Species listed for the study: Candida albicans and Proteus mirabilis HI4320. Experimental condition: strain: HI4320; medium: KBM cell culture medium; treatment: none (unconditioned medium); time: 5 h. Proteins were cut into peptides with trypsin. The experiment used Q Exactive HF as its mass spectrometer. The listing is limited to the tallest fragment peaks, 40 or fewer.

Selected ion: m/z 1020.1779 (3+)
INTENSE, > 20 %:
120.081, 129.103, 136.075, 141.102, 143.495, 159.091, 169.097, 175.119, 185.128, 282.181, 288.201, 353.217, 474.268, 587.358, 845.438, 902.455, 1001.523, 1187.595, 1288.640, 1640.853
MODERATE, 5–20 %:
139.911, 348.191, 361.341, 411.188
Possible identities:
  ASC[Carbamidomethyl]SLNVDTATANIPALATWVGEELGELR - 0.90
Mods: carbamidomethylation on C3
Formula: C131H212N36O46S
Precursor error: +1.4 ppm
Protein's organism: Proteus mirabilis
Observed mass: 3057.512 Da
Order not fixed by the main ion series: A1-I14, P15-A18, G26-E27
Explained peaks: 175.119 is y1, 288.201 is y2, 474.268 is y4, 587.358 is y5, 845.438 is y7, 902.455 is y8, 1001.523 is y9, 1187.595 is y10, 1288.640 is y11, 1640.853 is y15, 141.102 is internal PA-CO, 169.097 is internal PA, 185.128 is internal AL, 282.181 is internal IPA, 353.217 is internal PALA, 159.091 is Imm-W